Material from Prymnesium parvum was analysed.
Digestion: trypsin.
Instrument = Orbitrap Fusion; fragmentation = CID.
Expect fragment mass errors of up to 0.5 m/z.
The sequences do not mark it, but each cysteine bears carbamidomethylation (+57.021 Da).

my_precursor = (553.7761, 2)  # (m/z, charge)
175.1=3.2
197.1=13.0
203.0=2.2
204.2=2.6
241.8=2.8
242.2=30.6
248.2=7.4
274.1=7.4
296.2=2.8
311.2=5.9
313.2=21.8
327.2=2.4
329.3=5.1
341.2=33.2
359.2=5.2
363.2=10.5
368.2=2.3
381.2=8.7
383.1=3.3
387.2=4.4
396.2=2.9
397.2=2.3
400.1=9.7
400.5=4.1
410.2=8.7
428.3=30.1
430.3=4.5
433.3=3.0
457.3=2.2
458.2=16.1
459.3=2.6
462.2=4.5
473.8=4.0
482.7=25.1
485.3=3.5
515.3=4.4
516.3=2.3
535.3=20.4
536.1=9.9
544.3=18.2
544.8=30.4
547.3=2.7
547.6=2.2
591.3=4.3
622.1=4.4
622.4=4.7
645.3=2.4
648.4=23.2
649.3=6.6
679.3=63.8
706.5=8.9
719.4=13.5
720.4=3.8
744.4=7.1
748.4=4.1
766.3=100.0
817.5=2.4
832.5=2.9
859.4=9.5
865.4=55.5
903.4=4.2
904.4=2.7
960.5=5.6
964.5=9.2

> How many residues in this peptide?
It has 11 residues.

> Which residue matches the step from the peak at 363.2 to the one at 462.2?
The distance between the peaks is 99.0, which fits the residue mass of valine (V), 99.1.

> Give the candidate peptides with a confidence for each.
#1 AAVVSGCVDTK, 99%

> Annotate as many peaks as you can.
{"242.2": "b3", "248.2": "y2", "313.2": "a4", "341.2": "b4", "363.2": "y3", "410.2": "b5-H2O", "428.3": "b5", "433.3": "y8^2", "457.3": "a6", "462.2": "y4", "482.7": "y9^2", "485.3": "b6", "544.8": "p-H2O^2", "622.4": "y5", "645.3": "b7", "679.3": "y6", "744.4": "b8", "748.4": "y7-H2O", "766.3": "y7", "859.4": "b9", "865.4": "y8", "960.5": "b10", "964.5": "y9"}

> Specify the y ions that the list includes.
y2, y3, y4, y5, y6, y7, y8 and y9.

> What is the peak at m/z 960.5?
The peak at m/z 960.5 is the ion b10, which here means the first 10 residues (AAVVSGCVDT), charge 1+.

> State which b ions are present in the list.
b3, b4, b5, b6, b7, b8, b9 and b10.